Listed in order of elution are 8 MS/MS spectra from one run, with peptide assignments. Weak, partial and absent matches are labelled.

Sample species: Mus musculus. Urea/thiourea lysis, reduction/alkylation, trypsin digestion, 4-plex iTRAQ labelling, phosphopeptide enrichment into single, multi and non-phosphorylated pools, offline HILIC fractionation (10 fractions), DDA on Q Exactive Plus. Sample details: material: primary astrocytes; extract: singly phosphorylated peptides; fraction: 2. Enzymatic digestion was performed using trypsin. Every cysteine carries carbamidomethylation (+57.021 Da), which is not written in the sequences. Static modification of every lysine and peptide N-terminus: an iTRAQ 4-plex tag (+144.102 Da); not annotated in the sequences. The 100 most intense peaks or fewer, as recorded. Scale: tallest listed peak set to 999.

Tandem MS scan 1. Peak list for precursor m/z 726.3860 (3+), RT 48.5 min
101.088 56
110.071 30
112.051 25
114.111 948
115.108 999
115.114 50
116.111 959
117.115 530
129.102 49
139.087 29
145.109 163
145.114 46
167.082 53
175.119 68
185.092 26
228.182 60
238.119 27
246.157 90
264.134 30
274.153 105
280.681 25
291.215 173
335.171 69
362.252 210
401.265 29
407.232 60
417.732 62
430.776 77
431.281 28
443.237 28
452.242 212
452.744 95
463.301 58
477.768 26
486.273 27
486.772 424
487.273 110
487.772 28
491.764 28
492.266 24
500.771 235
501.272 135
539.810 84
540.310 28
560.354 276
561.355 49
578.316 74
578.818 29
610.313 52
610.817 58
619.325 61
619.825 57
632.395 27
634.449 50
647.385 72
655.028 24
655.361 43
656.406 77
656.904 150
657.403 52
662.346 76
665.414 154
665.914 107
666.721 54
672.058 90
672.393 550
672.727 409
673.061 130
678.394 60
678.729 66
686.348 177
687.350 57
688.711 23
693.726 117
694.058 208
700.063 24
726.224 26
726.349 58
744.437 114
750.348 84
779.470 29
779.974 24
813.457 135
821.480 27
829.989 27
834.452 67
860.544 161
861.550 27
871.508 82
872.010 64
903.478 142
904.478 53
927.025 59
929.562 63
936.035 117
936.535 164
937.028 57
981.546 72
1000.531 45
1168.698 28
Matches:
- EM(ox)TLDQKS(ph)PEKAK 0.99
Explained peaks:
y1+	291.215
y2+	362.252
y3+	634.449
y5+	860.544
y5++	430.776
b1+	274.153
b5+	750.348
y6-H3PO4+	929.562
y8-H3PO4++	665.414
y10-H3PO4++	779.470
y11-H3PO4++	829.989
b5-CH4SO+	686.348
b8-H3PO4++	610.313
a1+	246.157
parent-H3PO4+++	693.726
tag ion	145.109
reporter ion	114.111
reporter ion	115.108
reporter ion	115.114
reporter ion	116.111
reporter ion	117.115
y5++ iso1	431.281
b8-H3PO4++ iso1	610.817
y8-H3PO4++ iso1	665.914
b5-CH4SO+ iso1	687.350
parent-H3PO4+++ iso1	694.058
y10-H3PO4++ iso1	779.974
y5+ iso1	861.550

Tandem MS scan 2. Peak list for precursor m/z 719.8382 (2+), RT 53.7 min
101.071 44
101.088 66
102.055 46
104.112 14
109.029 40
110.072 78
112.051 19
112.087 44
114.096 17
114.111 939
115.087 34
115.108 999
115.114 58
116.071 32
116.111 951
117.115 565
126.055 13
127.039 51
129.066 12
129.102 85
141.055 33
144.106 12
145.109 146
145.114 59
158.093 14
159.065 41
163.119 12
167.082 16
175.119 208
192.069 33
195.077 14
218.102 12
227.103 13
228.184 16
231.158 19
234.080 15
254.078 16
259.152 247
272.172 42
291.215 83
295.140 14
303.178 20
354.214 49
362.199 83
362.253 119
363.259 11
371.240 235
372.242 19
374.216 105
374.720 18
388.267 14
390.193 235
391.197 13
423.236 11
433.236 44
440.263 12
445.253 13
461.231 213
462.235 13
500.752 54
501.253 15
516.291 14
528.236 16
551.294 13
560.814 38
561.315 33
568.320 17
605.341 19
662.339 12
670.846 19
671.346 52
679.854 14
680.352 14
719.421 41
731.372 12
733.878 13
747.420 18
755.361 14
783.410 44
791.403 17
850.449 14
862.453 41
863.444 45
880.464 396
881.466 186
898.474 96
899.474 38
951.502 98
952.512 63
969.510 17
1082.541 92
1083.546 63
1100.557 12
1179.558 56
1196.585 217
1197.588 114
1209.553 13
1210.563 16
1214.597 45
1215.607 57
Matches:
- NMAPSQQS(ph)PVR 0.98
Explained peaks:
y1+	175.119
y3+	371.240
b1+	259.152
b2+	390.193
b3+	461.231
y1-NH3+	158.093
y3-NH3+	354.214
y4-H3PO4+	440.263
y5-H3PO4+	568.320
y7-H3PO4+	783.410
y8-H3PO4+	880.464
y9-H3PO4+	951.502
y10-H3PO4+	1082.541
b6-H2O+	755.361
a1+	231.158
a2+	362.199
a3+	433.236
parent-H3PO4++	670.846
imm. Q	101.071
imm. R-NH3	112.087
tag ion	145.109
reporter ion	114.111
reporter ion	115.108
reporter ion	115.114
reporter ion	116.111
reporter ion	117.115
y3+ iso1	372.242
b2+ iso1	391.197
b3+ iso1	462.235
y8-H3PO4+ iso1	881.466
y9-H3PO4+ iso1	952.512
y10-H3PO4+ iso1	1083.546

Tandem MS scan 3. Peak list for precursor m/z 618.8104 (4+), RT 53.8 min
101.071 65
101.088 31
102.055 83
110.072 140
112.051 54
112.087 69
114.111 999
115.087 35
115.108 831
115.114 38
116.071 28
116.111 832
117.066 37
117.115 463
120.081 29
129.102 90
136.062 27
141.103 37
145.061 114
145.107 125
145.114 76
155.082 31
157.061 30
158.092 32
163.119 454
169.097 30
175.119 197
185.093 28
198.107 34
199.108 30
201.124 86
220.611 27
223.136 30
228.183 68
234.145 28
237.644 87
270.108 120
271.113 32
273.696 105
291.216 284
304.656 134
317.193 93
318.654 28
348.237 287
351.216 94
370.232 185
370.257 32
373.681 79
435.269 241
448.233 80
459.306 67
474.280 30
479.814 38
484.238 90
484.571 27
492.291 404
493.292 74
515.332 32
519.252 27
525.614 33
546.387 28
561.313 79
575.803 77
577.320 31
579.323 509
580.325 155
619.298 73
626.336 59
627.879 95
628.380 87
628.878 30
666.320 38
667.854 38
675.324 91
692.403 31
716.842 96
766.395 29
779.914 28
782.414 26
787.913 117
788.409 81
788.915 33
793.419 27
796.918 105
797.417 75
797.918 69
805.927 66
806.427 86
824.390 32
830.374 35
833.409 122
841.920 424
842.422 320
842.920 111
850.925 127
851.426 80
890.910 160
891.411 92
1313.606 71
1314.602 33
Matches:
- RS(ph)PASIDRQNTQSDISGSGK 0.99
Explained peaks:
y1+	291.216
y2+	348.237
y3+	435.269
y4+	492.291
y5+	579.323
y6+	692.403
b4++	318.654
b10++	675.324
b11+++	484.238
b14++	890.910
y4-H2O+	474.280
y4-H2O++	237.644
y5-H2O+	561.313
b2-H3PO4+	370.232
b3-H3PO4++	234.145
b10-H3PO4++	626.336
b10-H2O++	666.320
b11-H2O++	716.842
b13-H2O++	824.390
b14-H3PO4++	841.920
int SG-CO	117.066
int PA-CO	141.103
int SG	145.061
int PA	169.097
int SI	201.124
imm. Q	101.071
imm. R-NH3	112.087
reporter ion	114.111
reporter ion	115.108
reporter ion	115.114
reporter ion	116.111
reporter ion	117.115
b11+++ iso1	484.571
y4+ iso1	493.292
y5+ iso1	580.325
b14-H3PO4++ iso1	842.422
b14-H3PO4++ iso2	842.920
b14++ iso1	891.411

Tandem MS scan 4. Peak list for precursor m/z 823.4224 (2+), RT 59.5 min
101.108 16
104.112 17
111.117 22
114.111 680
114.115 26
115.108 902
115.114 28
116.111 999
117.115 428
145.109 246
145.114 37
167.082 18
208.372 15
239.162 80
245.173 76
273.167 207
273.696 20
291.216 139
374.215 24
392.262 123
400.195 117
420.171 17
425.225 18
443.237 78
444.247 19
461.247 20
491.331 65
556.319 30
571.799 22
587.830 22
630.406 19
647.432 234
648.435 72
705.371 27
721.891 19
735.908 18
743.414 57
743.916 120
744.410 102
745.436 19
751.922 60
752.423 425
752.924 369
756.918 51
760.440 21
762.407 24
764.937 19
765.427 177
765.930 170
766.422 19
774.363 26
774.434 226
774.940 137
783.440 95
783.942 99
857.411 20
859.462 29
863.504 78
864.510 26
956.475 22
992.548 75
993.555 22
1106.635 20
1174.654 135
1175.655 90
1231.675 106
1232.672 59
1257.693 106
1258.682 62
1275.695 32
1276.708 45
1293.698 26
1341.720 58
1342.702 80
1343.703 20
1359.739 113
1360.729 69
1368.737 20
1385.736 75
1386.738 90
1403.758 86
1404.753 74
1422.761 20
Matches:
- QTS(ph)IETDRVTK 0.99
Explained peaks:
y1+	291.216
y2+	392.262
y3+	491.331
y4+	647.432
y6+	863.504
y7+	992.548
b1+	273.167
b2+	374.215
y4-NH3+	630.406
y5-NH3+	745.436
y9-H3PO4+	1174.654
y9-H3PO4++	587.830
y10-H3PO4+	1275.695
b3-H3PO4+	443.237
b4-H3PO4+	556.319
a1+	245.173
parent-H3PO4++	774.434
tag ion	145.109
reporter ion	114.111
reporter ion	114.115
reporter ion	115.108
reporter ion	115.114
reporter ion	116.111
reporter ion	117.115
y4+ iso1	648.435
parent-H3PO4++ iso1	774.940
y6+ iso1	864.510
y7+ iso1	993.555
y9-H3PO4+ iso1	1175.655
y10-H3PO4+ iso1	1276.708

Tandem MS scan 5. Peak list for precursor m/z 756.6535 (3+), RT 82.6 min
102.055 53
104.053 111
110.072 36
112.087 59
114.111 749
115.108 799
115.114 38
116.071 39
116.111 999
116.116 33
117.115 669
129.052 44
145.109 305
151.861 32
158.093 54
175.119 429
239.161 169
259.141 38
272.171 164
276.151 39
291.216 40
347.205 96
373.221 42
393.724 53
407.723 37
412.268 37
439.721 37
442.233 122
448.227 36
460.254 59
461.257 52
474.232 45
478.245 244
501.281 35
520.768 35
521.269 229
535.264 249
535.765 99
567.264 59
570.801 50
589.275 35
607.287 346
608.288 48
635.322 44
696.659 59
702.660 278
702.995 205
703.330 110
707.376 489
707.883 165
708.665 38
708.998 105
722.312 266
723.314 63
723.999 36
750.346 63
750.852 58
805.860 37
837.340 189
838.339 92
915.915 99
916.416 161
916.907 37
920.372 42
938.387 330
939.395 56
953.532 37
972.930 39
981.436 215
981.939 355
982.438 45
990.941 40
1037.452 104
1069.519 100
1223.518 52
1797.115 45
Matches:
- MLM(ox)RGES(ph)GEVTDDEMATR 0.80
- M(ox)LMRGES(ph)GEVTDDEMATR 0.20
The fragments leave the site open.
Explained peaks (best match):
y1+	175.119
y3+	347.205
y4+	478.245
y5+	607.287
y6+	722.312
y7+	837.340
y8+	938.387
y9+	1037.452
y11+	1223.518
b1+	276.151
b6++	439.721
y1-NH3+	158.093
y2-NH3+	259.141
y5-H2O+	589.275
y8-H2O+	920.372
b7-CH4SO+	981.436
b7-H3PO4++	474.232
b9-H3PO4++	567.264
parent-H3PO4+++	723.999
imm. E	102.055
imm. M	104.053
imm. R-NH3	112.087
tag ion	145.109
reporter ion	114.111
reporter ion	115.108
reporter ion	115.114
reporter ion	116.111
reporter ion	116.116
reporter ion	117.115
y5+ iso1	608.288
y6+ iso1	723.314
y7+ iso1	838.339
y8+ iso1	939.395
b7-CH4SO+ iso1	982.438

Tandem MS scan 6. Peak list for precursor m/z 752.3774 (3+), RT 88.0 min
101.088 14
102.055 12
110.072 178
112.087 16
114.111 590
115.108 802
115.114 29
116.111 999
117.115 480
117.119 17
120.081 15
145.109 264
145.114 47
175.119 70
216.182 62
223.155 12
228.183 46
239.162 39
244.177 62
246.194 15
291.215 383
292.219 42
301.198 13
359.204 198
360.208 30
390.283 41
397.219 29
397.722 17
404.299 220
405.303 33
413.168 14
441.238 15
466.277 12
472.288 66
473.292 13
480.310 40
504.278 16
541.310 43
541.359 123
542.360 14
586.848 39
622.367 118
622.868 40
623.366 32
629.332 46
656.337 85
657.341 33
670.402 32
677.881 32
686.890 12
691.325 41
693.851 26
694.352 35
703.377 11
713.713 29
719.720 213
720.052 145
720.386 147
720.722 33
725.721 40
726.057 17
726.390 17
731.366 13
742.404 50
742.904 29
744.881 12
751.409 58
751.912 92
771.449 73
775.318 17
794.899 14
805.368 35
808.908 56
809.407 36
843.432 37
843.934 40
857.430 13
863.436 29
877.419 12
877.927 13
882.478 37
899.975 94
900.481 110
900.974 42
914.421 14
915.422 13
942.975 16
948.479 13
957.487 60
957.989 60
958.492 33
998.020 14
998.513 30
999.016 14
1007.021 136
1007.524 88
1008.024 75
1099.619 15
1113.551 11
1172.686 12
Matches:
- VDLS(ph)DEEAKETEHLK 0.99
Explained peaks:
y1+	291.215
y2+	404.299
y3+	541.359
y4+	670.402
y5+	771.449
y7+	1172.686
y7++	586.848
y8++	622.367
y9++	686.890
b1+	244.177
b2+	359.204
b3+	472.288
y6-H2O+	882.478
y9-H2O++	677.881
y10-H2O++	742.404
y12-H3PO4++	843.432
y13-H3PO4++	899.975
y14-H3PO4++	957.487
b4-H3PO4+	541.310
b5-H3PO4+	656.337
b7-H3PO4+	914.421
b9-H3PO4++	629.332
b10-H3PO4++	693.851
b13-H3PO4++	877.419
a1+	216.182
parent-H3PO4+++	719.720
imm. E	102.055
imm. H	110.072
tag ion	145.109
reporter ion	114.111
reporter ion	115.108
reporter ion	115.114
reporter ion	116.111
reporter ion	117.115
reporter ion	117.119
y1+ iso1	292.219
b2+ iso1	360.208
y2+ iso1	405.303
b3+ iso1	473.292
y3+ iso1	542.360
y8++ iso1	622.868
y8++ iso2	623.366
b5-H3PO4+ iso1	657.341
b10-H3PO4++ iso1	694.352
parent-H3PO4+++ iso1	720.052
parent-H3PO4+++ iso2	720.386
parent-H3PO4+++ iso3	720.722
y10-H2O++ iso1	742.904
y12-H3PO4++ iso1	843.934
b13-H3PO4++ iso1	877.927
y13-H3PO4++ iso1	900.481
b7-H3PO4+ iso1	915.422
y14-H3PO4++ iso1	957.989
y14-H3PO4++ iso2	958.492

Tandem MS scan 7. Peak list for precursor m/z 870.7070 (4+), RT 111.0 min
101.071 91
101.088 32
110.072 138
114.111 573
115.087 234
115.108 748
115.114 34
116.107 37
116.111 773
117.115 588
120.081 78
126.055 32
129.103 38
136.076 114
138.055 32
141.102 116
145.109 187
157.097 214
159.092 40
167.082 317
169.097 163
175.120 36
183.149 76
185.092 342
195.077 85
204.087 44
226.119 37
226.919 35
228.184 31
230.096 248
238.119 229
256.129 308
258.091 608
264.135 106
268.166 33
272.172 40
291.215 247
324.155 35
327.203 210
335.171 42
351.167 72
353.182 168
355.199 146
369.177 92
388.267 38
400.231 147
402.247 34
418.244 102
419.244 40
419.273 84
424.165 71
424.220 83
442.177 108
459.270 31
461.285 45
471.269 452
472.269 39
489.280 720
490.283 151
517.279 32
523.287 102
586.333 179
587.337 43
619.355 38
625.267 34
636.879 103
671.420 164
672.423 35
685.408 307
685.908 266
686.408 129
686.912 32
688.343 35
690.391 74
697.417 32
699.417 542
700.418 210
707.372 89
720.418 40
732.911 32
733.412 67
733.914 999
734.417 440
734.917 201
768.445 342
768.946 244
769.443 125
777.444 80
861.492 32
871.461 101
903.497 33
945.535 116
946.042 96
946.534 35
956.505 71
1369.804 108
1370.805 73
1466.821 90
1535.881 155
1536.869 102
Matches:
- VSSAPIPCPSPSPAPSAVPS(ph)PPKNVAAEQK 0.95
Explained peaks:
y1+	291.215
y2+	419.273
y4+	619.355
y5+	690.391
y7+	903.497
y9++	636.879
y10+	1369.804
y10++	685.408
b3+	418.244
b4+	489.280
b5+	586.333
b6+	699.417
b8+	956.505
y2-NH3+	402.247
y12-H3PO4+	1535.881
y12-H3PO4++	768.445
y16-H3PO4++	945.535
b3-H2O+	400.231
b4-H2O+	471.269
a4+	461.285
a6+	671.420
int SAP-H2O	238.119
int SAP	256.129
int AVP	268.166
int PSPA	353.182
int PSAV	355.199
int PSPS	369.177
int PAPSA	424.220
int PCPS	442.177
int PAPSAV	523.287
imm. Q	101.071
tag ion	145.109
reporter ion	114.111
reporter ion	115.108
reporter ion	115.114
reporter ion	116.107
reporter ion	116.111
reporter ion	117.115
b3+ iso1	419.244
b4-H2O+ iso1	472.269
b4+ iso1	490.283
b5+ iso1	587.337
a6+ iso1	672.423
y10++ iso1	685.908
y10++ iso2	686.408
y10++ iso3	686.912
b6+ iso1	700.418
y12-H3PO4++ iso1	768.946
y12-H3PO4++ iso2	769.443
y16-H3PO4++ iso1	946.042
y10+ iso1	1370.805

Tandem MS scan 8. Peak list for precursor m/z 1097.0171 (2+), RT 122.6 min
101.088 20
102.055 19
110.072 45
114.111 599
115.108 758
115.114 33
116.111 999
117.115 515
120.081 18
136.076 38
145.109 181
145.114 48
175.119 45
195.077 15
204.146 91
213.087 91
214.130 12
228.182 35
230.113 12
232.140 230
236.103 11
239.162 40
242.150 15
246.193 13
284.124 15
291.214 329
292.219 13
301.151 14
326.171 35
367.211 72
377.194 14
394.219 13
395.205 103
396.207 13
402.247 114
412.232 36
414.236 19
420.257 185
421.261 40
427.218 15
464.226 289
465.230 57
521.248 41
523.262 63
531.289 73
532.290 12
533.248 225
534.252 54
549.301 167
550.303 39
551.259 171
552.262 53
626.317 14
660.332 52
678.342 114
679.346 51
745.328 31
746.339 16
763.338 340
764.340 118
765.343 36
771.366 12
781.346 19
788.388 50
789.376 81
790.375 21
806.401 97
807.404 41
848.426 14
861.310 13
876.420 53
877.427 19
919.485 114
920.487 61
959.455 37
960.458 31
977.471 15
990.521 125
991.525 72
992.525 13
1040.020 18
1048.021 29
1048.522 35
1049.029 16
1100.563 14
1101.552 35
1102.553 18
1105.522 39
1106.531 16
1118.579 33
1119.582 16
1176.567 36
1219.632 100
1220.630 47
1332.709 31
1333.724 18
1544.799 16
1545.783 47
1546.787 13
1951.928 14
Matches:
- SYS(ph)SPDITQALQEEEK 0.55
- SYSS(ph)PDITQALQEEEK 0.45
The fragments leave the site open.
Explained peaks (best match):
y1+	291.214
y2+	420.257
y3+	549.301
y4+	678.342
y5+	806.401
y6+	919.485
y7+	990.521
y8+	1118.579
y9+	1219.632
y10+	1332.709
y12+	1544.799
b1+	232.140
b2+	395.205
b6+	861.310
y2-H2O+	402.247
y3-H2O+	531.289
y4-H2O+	660.332
y5-H2O+	788.388
y5-NH3+	789.376
y8-H2O+	1100.563
y8-NH3+	1101.552
b2-H2O+	377.194
b3-H3PO4+	464.226
b4-H3PO4+	551.259
b6-H3PO4+	763.338
b7-H3PO4+	876.420
b8-H3PO4+	977.471
b9-H3PO4+	1105.522
b10-H3PO4+	1176.567
a1+	204.146
a2+	367.211
parent-H3PO4++	1048.021
int PD	213.087
int TQ	230.113
int LQ	242.150
int TQA	301.151
int PDI	326.171
int ITQA	414.236
int PDIT	427.218
int PDITQA	626.317
imm. E	102.055
imm. Y	136.076
tag ion	145.109
reporter ion	114.111
reporter ion	115.108
reporter ion	115.114
reporter ion	116.111
reporter ion	117.115
y1+ iso1	292.219
b2+ iso1	396.207
y2+ iso1	421.261
b3-H3PO4+ iso1	465.230
y3-H2O+ iso1	532.290
y3+ iso1	550.303
b4-H3PO4+ iso1	552.262
y4+ iso1	679.346
b6-H3PO4+ iso1	764.340
b6-H3PO4+ iso2	765.343
y5-NH3+ iso1	790.375
y5+ iso1	807.404
b7-H3PO4+ iso1	877.427
y6+ iso1	920.487
y7+ iso1	991.525
y7+ iso2	992.525
parent-H3PO4++ iso1	1048.522
parent-H3PO4++ iso2	1049.029
y8-NH3+ iso1	1102.553
b9-H3PO4+ iso1	1106.531
y8+ iso1	1119.582
y9+ iso1	1220.630
y10+ iso1	1333.724